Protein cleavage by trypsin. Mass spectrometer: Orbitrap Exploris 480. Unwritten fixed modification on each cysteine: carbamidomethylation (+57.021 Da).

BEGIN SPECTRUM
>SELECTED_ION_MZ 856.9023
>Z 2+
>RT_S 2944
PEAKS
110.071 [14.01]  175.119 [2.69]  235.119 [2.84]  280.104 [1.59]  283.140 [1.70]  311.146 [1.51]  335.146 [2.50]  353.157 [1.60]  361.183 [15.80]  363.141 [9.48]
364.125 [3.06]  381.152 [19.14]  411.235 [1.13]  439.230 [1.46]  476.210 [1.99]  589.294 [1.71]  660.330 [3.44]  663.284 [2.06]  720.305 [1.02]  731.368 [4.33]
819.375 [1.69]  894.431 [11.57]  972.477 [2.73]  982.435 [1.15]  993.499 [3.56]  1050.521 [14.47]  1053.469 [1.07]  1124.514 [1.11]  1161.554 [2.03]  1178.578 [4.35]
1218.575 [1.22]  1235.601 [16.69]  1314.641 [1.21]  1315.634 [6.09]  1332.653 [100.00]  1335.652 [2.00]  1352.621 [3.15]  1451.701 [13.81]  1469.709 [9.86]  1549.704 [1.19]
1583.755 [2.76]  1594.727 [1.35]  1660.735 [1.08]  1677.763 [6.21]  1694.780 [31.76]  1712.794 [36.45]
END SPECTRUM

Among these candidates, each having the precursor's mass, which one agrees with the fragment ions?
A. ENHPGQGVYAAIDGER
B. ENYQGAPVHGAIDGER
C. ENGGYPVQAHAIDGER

Best fit: A

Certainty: 99%
Fragment assignments: 1332.653 y13; 1712.794 precursor; 381.152 b3; 1235.601 y12; 361.183 y3; 1050.521 y10; 110.071 imm(H); 1451.701 y14-18; 894.431 y8; 1469.709 y14; 363.141 b3-18; 1315.634 y13-17; 1178.578 y11; 731.368 y7; 993.499 y9; 660.330 y6; 1352.621 b13; 364.125 b3-17; 235.119 int(HP); 1583.755 y15; 175.119 y1; 663.284 b6; 1161.554 y11-17; 476.210 y4; 589.294 y5; 283.140 int(PGQ); 819.375 b8; 353.157 a3; 439.230 int(PGQGV); 1218.575 y12-17; 1314.641 y13-18; 982.435 b9; 1124.514 b11; 1053.469 b10; 720.305 b7